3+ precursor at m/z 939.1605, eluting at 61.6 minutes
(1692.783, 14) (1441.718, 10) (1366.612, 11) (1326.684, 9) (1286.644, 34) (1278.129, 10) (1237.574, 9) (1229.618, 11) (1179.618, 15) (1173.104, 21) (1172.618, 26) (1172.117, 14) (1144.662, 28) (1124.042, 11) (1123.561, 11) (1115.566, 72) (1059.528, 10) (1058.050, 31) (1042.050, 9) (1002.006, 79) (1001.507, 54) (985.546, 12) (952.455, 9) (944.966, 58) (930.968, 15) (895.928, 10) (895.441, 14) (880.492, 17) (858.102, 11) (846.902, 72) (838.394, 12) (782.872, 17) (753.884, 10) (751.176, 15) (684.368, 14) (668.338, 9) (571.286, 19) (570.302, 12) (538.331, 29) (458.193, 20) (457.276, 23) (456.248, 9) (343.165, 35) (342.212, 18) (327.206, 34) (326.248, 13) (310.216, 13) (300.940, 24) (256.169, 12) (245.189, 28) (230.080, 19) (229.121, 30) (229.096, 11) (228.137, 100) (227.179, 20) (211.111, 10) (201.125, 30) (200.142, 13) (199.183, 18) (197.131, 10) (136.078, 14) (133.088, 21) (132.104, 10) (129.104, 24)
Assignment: LNVYGGTEHEHQAQQPVLLDINNLI
Posterior probability: 0.90
Chemical formula: C124H195N35O40
Precursor mass error: +10.5 ppm
Explained intensity: 57%
Bonds covered: 12 of 24
Species: Carnobacterium divergens
Stretches of unproven order: L1-N2, Y4-H11, Q12-Q14, P16-V17
Ions assigned: y1 = 132.104, immonium Y = 136.078, a2 = 200.142, b2-NH3 = 211.111, y2-H2O = 227.179, b2 = 228.137, y2 = 245.189, internal PVL = 310.216, internal VLL = 326.248, b3 = 327.206, internal DIN = 343.165, y4-NH3 = 456.248, internal PVLLD = 538.331, y6-NH3 = 684.368, b14²⁺ = 782.872, b15-NH3²⁺ = 838.394, b15²⁺ = 846.902, b17²⁺ = 944.966, b18²⁺ = 1001.507, b18²⁺ iso1 = 1002.006, b19²⁺ = 1058.050, b20²⁺ = 1115.566, b21²⁺ = 1172.117, b21²⁺ iso1 = 1172.618, b11 = 1237.574, b15 = 1692.783

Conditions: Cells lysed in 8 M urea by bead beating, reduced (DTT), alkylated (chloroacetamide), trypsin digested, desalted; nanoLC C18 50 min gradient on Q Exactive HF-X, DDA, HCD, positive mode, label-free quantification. Sample conditions: material: bacterial cells; medium: meat simulation medium; time: exponential growth phase. Digestion was done with trypsin. The instrument was Q Exactive HF-X, and the fragmentation method was HCD.